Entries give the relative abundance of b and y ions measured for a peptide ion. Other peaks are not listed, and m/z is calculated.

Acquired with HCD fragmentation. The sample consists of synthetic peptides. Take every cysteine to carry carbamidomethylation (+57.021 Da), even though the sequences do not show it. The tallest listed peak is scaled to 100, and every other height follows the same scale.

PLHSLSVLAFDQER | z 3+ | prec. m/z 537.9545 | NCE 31
(175.12, 45) y1
(211.14, 9) b2
(304.16, 16) y2
(318.18, 14) b6²⁺
(347.66, 3) y5²⁺
(348.20, 4) b3
(367.71, 6) b7²⁺
(383.18, 3) y6²⁺
(424.26, 4) b8²⁺
(432.22, 50) y3
(435.24, 6) b4
(439.72, 4) y7²⁺
(459.77, 1) b9²⁺
(489.26, 5) y8²⁺
(547.25, 66) y4
(548.32, 7) b5
(635.35, 22) b6
(654.85, 1) b12²⁺
(694.32, 100) y5
(701.36, 2) y12²⁺
(734.42, 39) b7
(765.35, 95) y6
(847.50, 14) b8
(878.44, 22) y7
(918.54, 5) b9
(1064.54, 1) y9

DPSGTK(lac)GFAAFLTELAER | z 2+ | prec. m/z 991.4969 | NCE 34
(175.12, 33) y1
(213.09, 14) b2
(300.12, 7) b3
(304.16, 7) y2
(357.14, 5) b4
(375.20, 11) y3
(458.19, 13) b5
(488.28, 11) y4
(617.33, 5) y5
(658.30, 7) b6
(718.37, 15) y6
(831.46, 100) y7
(933.98, 5) y17²⁺
(978.53, 30) y8
(1049.56, 37) y9
(1120.60, 44) y10
(1267.67, 27) y11
(1324.69, 100) y12
(1524.81, 25) y13
(1682.87, 8) y15
(1769.91, 8) y16

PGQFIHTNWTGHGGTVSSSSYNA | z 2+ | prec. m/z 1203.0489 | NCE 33
(155.08, 7) b2
(204.10, 16) y2
(283.14, 100) b3
(367.16, 9) y3
(430.21, 95) b4
(454.19, 4) y4
(543.29, 42) b5
(680.35, 56) b6
(688.83, 8) b12²⁺
(715.29, 4) y7
(717.34, 7) b13²⁺
(745.85, 15) b14²⁺
(781.40, 19) b7
(796.37, 21) b15²⁺
(814.36, 5) y8
(845.91, 22) b16²⁺
(889.42, 12) b17²⁺
(895.44, 26) b8
(932.94, 10) b18²⁺
(976.46, 8) b19²⁺
(1019.97, 13) b20²⁺
(1081.52, 21) b9
(1101.50, 6) b21²⁺
(1158.53, 25) b22²⁺
(1166.51, 18) y12
(1182.57, 14) b10
(1223.53, 17) y13
(1239.59, 20) b11
(1324.58, 18) y14
(1376.65, 31) b12
(1433.67, 6) b13
(1591.74, 8) b15
(1690.81, 10) b16
(1725.75, 10) y17
(1862.81, 10) y18
(1975.89, 6) y19

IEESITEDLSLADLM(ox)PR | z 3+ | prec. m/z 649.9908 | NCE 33
(175.12, 24) y1
(243.13, 38) b2
(272.17, 25) y2
(372.18, 13) b3
(419.21, 12) y3
(459.21, 20) b4
(532.29, 40) y4
(572.29, 13) b5
(647.32, 64) y5
(673.34, 7) b6
(718.36, 100) y6
(831.44, 23) y7
(917.41, 23) b8
(918.47, 33) y8
(1146.58, 4) y10

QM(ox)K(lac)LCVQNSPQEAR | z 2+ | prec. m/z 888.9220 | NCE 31
(175.12, 40) y1
(246.16, 58) y2
(276.10, 57) b2
(375.20, 6) y3
(476.22, 37) b3
(503.26, 5) y4
(514.76, 2) y9²⁺
(589.30, 25) b4
(600.31, 85) y5
(687.34, 52) y6
(801.38, 52) y7
(801.87, 5) b13²⁺
(929.44, 100) y8
(976.46, 3) b7
(1028.51, 60) y9

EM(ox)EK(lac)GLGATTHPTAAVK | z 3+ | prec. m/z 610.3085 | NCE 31
(147.11, 78) y1
(246.18, 13) y2
(277.09, 32) b2
(317.22, 8) y3
(362.21, 19) y7²⁺
(388.26, 17) y4
(406.13, 12) b3
(412.73, 6) y8²⁺
(463.26, 22) y9²⁺
(489.30, 20) y5
(527.29, 100) y11²⁺
(583.83, 41) y12²⁺
(586.36, 98) y6
(606.24, 5) b4
(612.34, 96) y13²⁺
(712.40, 9) y14²⁺
(721.34, 36) b13²⁺
(723.41, 11) y7
(756.85, 2) b14²⁺
(776.92, 7) y15²⁺
(824.46, 23) y8
(904.41, 2) b8
(925.51, 18) y9
(996.55, 14) y10
(1053.57, 12) y11
(1166.65, 1) y12
(1223.67, 13) y13

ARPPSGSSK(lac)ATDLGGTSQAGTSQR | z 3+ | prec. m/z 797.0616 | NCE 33
(175.12, 7) y1
(228.15, 23) b2
(303.18, 5) y2
(390.21, 11) y3
(417.71, 1) y8²⁺
(470.75, 16) b9²⁺
(491.26, 8) y4
(506.26, 25) b10²⁺
(509.28, 3) b5
(525.25, 1) y11²⁺
(548.28, 48) y5
(556.79, 11) b11²⁺
(566.30, 2) b6
(581.79, 1) y12²⁺
(614.30, 13) b12²⁺
(619.32, 47) y6
(653.34, 6) b7
(670.84, 13) b13²⁺
(699.35, 10) b14²⁺
(727.87, 5) b15²⁺
(740.37, 8) b8
(747.37, 22) y7
(778.39, 4) b16²⁺
(821.91, 2) b17²⁺
(834.41, 40) y8
(868.92, 1) y17²⁺
(885.93, 1) b18²⁺
(921.45, 2) b19²⁺
(935.45, 16) y9
(940.48, 24) b9
(992.48, 35) y10
(1011.52, 18) b10
(1049.50, 100) y11
(1081.52, 3) y22²⁺
(1112.57, 9) b11
(1162.58, 17) y12
(1227.60, 50) b12
(1277.61, 12) y13
(1340.68, 11) b13
(1378.66, 8) y14
(1397.70, 10) b14
(1449.69, 4) y15
(1454.72, 6) b15
(1555.77, 2) b16
(1642.80, 1) b17